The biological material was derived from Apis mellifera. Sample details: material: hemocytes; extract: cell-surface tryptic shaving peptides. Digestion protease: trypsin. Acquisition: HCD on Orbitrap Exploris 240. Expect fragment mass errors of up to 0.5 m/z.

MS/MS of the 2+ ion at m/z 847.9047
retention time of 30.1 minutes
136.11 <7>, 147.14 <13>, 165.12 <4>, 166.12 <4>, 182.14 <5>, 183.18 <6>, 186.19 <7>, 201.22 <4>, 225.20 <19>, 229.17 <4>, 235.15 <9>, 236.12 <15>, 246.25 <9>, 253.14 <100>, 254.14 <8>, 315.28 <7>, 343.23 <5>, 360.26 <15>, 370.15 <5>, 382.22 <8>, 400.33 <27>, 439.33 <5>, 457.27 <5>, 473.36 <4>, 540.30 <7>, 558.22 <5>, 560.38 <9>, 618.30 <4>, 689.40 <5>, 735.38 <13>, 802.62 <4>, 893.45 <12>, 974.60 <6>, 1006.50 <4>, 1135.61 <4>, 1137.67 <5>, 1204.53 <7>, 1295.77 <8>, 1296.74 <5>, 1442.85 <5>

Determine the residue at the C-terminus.
K, that is, lysine.

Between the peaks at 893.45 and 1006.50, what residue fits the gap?
The gap is 113.05, which matches leucine or isoleucine (L/I), residue mass 113.08.

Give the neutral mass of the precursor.
Taking the proton mass 1.00728 off the m/z and then multiplying by 2 gives 1693.795 Da.

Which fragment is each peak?
y1 = 147.14, y2 = 246.25, y3 = 360.26, y4 = 473.36, y5 = 560.38, y6 = 689.40, y7 = 802.62, y9 = 974.60, y10 = 1137.67, y12 = 1295.77, y13 = 1442.85, b2 = 253.14, b3 = 400.33, b4 = 457.27, b5 = 558.22, b8 = 893.45, b9 = 1006.50, b10 = 1135.61, y2-17 = 229.17, y3-17 = 343.23, b2-18 = 235.15, b2-17 = 236.12, b3-18 = 382.22, b4-18 = 439.33, b5-18 = 540.30, b11-18 = 1204.53, a2 = 225.20, imm Y = 136.11, y12 M+1 = 1296.74

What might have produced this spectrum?
1. DHFGTYGDIESINVK - firm, 99%